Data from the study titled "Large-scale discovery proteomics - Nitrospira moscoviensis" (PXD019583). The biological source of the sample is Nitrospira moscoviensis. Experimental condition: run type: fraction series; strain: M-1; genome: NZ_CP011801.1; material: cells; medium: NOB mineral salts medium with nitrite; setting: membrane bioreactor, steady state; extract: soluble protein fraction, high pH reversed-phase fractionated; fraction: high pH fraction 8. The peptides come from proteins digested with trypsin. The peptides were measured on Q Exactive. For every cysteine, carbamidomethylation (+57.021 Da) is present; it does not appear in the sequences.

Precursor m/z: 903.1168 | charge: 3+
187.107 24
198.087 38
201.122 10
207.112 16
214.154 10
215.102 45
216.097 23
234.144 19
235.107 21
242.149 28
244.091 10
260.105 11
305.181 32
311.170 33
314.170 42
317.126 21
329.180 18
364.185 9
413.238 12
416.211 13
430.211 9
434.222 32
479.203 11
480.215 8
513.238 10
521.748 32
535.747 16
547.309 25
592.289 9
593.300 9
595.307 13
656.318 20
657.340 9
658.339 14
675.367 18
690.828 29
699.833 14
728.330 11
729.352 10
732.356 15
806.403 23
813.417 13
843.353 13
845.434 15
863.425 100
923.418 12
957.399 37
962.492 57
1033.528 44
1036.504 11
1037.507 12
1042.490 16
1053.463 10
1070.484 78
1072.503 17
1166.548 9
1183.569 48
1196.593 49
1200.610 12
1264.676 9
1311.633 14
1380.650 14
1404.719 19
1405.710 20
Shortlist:
* FSQDLHDNILQSLYAVGMQLEASK, very strong
Theoretical neutral mass: 2706.3323 Da; Mass error: -1.4 ppm; Organism: Nitrospira moscoviensis; Observed mass: 2706.329 Da; Order not fixed by the main ion series: F1-S2, Q3-H6, S23-K24
Annotated peaks: y2 = 234.14, y3 = 305.18, y4 = 434.22, y5 = 547.31, y6 = 675.37, y7 = 806.40, y8 = 863.43, y9 = 962.49, y10 = 1033.53, y11 = 1196.59, b2 = 235.11, b6 = 728.33, b7 = 843.35, b8 = 957.40, b8 2+ = 479.20, b9 = 1070.48, b9 2+ = 535.75, b10 = 1183.57, b10 2+ = 592.29, b11 = 1311.63, b11 2+ = 656.32, b12 2+ = 699.83, y4-H2O = 416.21, y6-NH3 = 658.34, y6-H2O 2+ = 329.18, b9-NH3 = 1053.46, b10-NH3 = 1166.55, b12-H2O = 1380.65, b12-H2O 2+ = 690.83, b19-NH3 2+ = 1072.50, a2 = 207.11, a9 = 1042.49, int SQ-H2O = 198.09, int SL = 201.12, int LQ-CO = 214.15, int SQ = 216.10, int LQ = 242.15, int QD = 244.09, int MQ = 260.11, int GMQ = 317.13, int SLY = 364.19, int GMQL = 430.21, int LHDN = 480.22
Likely interfering peptide: DVVVMAGDGGTADIGFQQVLHSWFR [z=3] - b2 = 215.10, b3 = 314.17, b4 = 413.24, y5 = 732.36, y6 = 845.43, y11 = 1404.72